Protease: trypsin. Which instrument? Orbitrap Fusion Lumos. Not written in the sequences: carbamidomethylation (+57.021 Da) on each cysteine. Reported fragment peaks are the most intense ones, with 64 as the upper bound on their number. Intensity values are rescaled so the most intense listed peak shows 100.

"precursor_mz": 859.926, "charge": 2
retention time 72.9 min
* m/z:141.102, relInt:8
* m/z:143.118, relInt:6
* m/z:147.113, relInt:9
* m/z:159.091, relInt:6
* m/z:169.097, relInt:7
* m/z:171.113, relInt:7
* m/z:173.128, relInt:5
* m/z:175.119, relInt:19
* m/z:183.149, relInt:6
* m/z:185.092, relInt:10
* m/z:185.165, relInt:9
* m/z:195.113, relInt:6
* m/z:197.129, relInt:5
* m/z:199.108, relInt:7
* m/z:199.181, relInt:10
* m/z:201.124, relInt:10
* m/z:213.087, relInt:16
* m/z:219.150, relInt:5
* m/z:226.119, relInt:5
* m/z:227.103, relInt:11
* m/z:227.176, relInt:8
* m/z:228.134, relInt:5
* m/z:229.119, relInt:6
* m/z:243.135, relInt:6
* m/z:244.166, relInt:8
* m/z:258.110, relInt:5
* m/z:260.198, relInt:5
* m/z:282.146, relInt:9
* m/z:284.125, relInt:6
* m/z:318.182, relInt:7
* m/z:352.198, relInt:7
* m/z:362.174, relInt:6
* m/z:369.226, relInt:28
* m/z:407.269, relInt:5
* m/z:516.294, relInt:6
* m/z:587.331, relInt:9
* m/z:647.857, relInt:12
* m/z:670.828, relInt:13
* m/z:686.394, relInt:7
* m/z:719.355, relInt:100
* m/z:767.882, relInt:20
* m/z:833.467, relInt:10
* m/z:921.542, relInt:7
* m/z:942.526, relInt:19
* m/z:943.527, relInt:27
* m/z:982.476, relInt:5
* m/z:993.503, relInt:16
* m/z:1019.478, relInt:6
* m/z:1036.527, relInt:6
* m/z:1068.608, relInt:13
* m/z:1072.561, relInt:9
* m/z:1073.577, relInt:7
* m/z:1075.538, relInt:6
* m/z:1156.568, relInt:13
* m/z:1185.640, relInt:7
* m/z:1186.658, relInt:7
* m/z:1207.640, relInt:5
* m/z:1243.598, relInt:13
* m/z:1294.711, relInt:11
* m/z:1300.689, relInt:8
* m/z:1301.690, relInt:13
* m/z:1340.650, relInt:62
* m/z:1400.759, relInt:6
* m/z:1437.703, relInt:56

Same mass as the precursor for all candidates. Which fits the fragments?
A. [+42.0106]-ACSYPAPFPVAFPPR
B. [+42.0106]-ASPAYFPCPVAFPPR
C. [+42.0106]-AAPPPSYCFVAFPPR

C

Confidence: 99%
Peak labels:
* 175.119 = y1
* 369.226 = y3
* 516.294 = y4
* 587.331 = y5
* 686.394 = y6
* 833.467 = y7
* 993.503 = y8
* 1156.568 = y9
* 1243.598 = y10
* 1340.650 = y11
* 670.828 = y11++
* 1437.703 = y12
* 719.355 = y12++
* 767.882 = y13++
* 185.092 = b2
* 282.146 = b3
* 352.198 = y3-NH3
* 141.102 = internal-AP-CO
* 143.118 = internal-VA-CO
* 169.097 = internal-AP
* 171.113 = internal-VA
* 195.113 = internal-PP
* 318.182 = internal-FVA